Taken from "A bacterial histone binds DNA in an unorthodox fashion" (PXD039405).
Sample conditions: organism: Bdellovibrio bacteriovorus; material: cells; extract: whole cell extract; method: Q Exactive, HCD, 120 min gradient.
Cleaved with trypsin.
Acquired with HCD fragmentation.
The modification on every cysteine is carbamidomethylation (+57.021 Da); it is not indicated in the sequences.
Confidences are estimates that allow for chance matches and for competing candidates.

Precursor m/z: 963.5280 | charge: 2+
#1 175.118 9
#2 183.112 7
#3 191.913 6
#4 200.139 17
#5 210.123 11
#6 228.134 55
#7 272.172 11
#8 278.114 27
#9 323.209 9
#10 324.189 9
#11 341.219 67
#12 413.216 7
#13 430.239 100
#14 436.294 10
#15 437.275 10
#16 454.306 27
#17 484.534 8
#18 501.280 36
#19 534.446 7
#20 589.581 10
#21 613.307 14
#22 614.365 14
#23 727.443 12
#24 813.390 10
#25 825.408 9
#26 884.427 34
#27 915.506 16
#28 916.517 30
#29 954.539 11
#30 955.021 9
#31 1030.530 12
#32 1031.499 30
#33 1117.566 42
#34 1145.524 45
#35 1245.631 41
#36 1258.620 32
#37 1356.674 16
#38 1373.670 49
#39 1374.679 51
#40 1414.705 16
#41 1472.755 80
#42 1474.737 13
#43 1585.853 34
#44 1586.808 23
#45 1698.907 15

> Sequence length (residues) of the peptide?
Length: 18 residues.

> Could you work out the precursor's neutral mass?
It comes to 1925.041 Da, via (m/z − 1.00728) × 2.

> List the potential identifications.
QVLIVQQSDGMILAPASR (prob. 0.99)

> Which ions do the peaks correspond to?
175.118 y1; 200.139 a2; 210.123 b2-H2O; 228.134 b2; 323.209 b3-H2O; 324.189 b3-NH3; 341.219 b3; 413.216 y4-NH3; 430.239 y4; 436.294 b4-H2O; 437.275 b4-NH3; 454.306 b4; 501.280 y5; 614.365 y6; 727.443 y7; 915.506 y9; 954.539 precursor-H2O^2; 955.021 precursor-NH3^2; 1030.530 y10; 1117.566 y11; 1245.631 y12; 1356.674 y13-NH3; 1373.670 y13; 1374.679 y13 M+1; 1472.755 y14; 1585.853 y15; 1698.907 y16

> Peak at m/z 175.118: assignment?
Ion: y1. m/z: 175.118. Corresponds to the last residue (R), charge 1+.

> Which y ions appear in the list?
y1, y4, y5, y6, y7, y9, y10, y11, y12, y13, y14, y15 and y16.

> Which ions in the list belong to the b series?
b2, b3 and b4.

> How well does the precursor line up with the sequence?
The theoretical value, m/z 963.5275, yields a relative error of +0.5 ppm.